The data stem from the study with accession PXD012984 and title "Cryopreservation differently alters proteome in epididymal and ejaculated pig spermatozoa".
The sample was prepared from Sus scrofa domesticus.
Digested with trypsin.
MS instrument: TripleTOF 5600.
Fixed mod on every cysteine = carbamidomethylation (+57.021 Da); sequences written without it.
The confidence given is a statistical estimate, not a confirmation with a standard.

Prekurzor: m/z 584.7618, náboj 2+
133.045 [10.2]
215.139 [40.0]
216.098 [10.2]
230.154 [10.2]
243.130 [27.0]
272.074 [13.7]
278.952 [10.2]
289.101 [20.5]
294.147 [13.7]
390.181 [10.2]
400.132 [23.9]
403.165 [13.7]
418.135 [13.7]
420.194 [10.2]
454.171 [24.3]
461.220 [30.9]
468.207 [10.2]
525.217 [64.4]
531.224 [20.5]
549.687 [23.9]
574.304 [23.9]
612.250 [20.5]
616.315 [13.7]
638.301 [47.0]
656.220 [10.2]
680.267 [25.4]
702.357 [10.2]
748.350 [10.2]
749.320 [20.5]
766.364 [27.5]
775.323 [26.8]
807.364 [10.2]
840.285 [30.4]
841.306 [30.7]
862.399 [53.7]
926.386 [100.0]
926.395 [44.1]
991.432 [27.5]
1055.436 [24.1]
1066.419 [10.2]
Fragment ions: 294.15 -> y2, 454.17 -> y3, 525.22 -> y4, 638.30 -> y5, 766.36 -> y6, 926.39 -> y7, 1055.44 -> y8, 243.13 -> b2, 403.17 -> b3, 531.22 -> b4, 390.18 -> y3-CH4SO, 461.22 -> y4-CH4SO, 574.30 -> y5-CH4SO, 702.36 -> y6-CH4SO, 749.32 -> y6-NH3, 991.43 -> y8-CH4SO, 215.14 -> a2, 133.05 -> imm C(cam)
First choice: IECQLACM[+15.9949]K (prob. 99%)
PTMs: oxidation on M8
Calculated mass: 1167.5086 Da
Precursor mass error: +0.4 ppm
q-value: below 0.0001
Measured neutral mass: 1167.509 Da
Stretches of unproven order: M8-K9